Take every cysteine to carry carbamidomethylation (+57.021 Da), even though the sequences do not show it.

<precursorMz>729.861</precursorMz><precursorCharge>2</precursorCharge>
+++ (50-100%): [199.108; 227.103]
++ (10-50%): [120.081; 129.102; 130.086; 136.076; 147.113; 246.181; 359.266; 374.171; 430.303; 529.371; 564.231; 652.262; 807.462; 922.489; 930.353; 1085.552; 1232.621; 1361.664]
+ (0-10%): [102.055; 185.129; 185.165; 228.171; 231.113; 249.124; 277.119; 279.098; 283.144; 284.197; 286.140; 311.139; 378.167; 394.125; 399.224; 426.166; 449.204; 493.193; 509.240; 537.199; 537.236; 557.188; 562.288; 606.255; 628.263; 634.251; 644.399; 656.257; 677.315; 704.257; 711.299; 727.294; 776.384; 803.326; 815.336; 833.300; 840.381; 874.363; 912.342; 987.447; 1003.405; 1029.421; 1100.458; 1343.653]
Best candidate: PEFYDYDVALVK (99%)
Elemental formula: C70H99N13O21
Theoretical neutral mass: 1457.7078 Da
Intensity explained: 88%
Observed mass: 1457.707 Da
Assigned peaks: y(1) 147.113, y(2) 246.181, y(3) 359.266, y(4) 430.303, y(5) 529.371, y(6) 644.399, y(7) 807.462, y(8) 922.489, y(9) 1085.552, y(10) 1232.621, y(11) 1361.664, b(2) 227.103, b(3) 374.171, b(4) 537.236, b(5) 652.262, b(7) 930.353, b(8) 1029.421, b(9) 1100.458, y(1)-H2O 129.102, y(1)-NH3 130.086, y(2)-H2O 228.171, y(11)-H2O 1343.653, b(5)-H2O 634.251, b(7)-H2O 912.342, a(2) 199.108, a(4) 509.240, int AL 185.129, int EF-CO 249.124, int EF 277.119, int YD 279.098, int FY-CO 283.144, int VAL 284.197, int DVA 286.140, int FY 311.139, int YDV 378.167, int DYD 394.125, int DVAL 399.224, int FYD 426.166, int YDVA 449.204, int DYDV 493.193, int YDYD 557.188, imm. E 102.055, imm. F 120.081, imm. Y 136.076

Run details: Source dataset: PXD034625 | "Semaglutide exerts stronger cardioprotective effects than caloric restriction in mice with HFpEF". Material from Mus musculus was analysed. Proteolytic enzyme: trypsin. Fragmentation was done with HCD.